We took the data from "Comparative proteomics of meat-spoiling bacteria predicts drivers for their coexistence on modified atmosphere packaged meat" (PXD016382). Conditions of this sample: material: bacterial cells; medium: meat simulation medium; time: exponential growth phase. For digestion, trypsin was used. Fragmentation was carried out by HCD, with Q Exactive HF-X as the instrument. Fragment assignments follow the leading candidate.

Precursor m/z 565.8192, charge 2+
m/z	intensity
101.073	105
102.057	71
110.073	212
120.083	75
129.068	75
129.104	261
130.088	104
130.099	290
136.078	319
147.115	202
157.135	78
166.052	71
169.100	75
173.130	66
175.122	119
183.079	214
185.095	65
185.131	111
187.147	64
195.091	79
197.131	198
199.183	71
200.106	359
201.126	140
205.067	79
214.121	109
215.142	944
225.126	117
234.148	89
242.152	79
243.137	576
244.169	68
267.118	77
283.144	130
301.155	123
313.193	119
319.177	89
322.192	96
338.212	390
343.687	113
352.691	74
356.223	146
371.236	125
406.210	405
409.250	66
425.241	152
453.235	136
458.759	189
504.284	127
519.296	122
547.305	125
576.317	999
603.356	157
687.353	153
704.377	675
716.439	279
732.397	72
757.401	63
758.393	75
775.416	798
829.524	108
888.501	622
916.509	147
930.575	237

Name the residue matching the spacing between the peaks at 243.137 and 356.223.
The step is 113.086; leucine or isoleucine (L/I) has residue mass 113.084 and matches it.

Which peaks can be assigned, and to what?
{"y1+ +R": 175.122, "y3+ +GS": 319.177, "y4+ +S": 406.210, "y5+ +I": 519.296, "y6+ +G": 576.317, "y7+ +Q": 704.377, "y7++": 352.691, "y8+ +A": 775.416, "y9+ +L": 888.501, "b2+ +EI": 243.137, "b3+ +L": 356.223, "y7-NH3+": 687.353, "y7-H2O++": 343.687, "y8-H2O+": 757.401, "y8-NH3+": 758.393, "b2-H2O+": 225.126, "b3-H2O+": 338.212, "b4-H2O+": 409.250, "a1+": 102.057, "a2+": 215.142, "int. LA-CO": 157.135, "int. IS-CO": 173.130, "int. LA": 185.131, "int. AQ": 200.106, "int. IS": 201.126, "int. LAQ": 313.193, "imm(Q)": 101.073}

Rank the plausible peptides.
EILAQGISGSR - near certain, 99%

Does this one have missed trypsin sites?
Count: 0.

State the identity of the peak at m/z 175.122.
At m/z 175.122 the ion is y1+, which denotes the last residue (R), charge 1+.

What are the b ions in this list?
b2 and b3.